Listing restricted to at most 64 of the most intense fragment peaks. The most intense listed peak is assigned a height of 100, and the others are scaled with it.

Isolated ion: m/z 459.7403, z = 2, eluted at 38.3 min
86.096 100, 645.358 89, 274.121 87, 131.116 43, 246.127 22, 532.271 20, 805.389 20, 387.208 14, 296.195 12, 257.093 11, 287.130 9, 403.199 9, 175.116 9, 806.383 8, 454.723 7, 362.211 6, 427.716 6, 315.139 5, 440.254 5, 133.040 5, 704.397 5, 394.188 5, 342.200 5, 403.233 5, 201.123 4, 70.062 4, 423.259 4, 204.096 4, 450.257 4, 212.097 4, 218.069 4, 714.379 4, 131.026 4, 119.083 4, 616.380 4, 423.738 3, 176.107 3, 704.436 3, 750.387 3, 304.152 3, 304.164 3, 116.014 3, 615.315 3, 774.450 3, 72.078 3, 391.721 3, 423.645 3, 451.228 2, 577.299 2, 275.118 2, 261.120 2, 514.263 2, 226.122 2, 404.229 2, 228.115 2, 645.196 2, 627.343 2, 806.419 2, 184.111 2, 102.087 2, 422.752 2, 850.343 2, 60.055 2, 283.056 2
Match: LC(cam)LEVER
Certainty: 99%
Lower-ranked matches: none close
Mods: carbamidomethylation on C2; Formula: C38H67N11O13S; Theoretical neutral mass: 917.4641 Da; Bond coverage: 6 of 6; Neutral mass: 917.466 Da
Ion assignments:
imm L/I: 86.096
y5: 645.358
b2: 274.121
a2: 246.127
y4: 532.271
y6: 805.389
b3: 387.208
y2-NH3: 287.130
y6(2+): 403.199
y1: 175.116
y6-H2O(2+): 394.188
y3: 403.233
y2: 304.164
b5: 615.315
imm V: 72.078
parent-NH3(2+): 451.228
y4-H2O: 514.263
y5-H2O: 627.343

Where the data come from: The sample was obtained from Morus alba. Sample details: material: suspension culture cells; extract: total protein, phenol extraction, tryptic digest; treatment: control (unelicited); time: 72 h. Enzyme: trypsin. Note that the data were acquired on 6550 iFunnel Q-TOF LC/MS with CID fragmentation.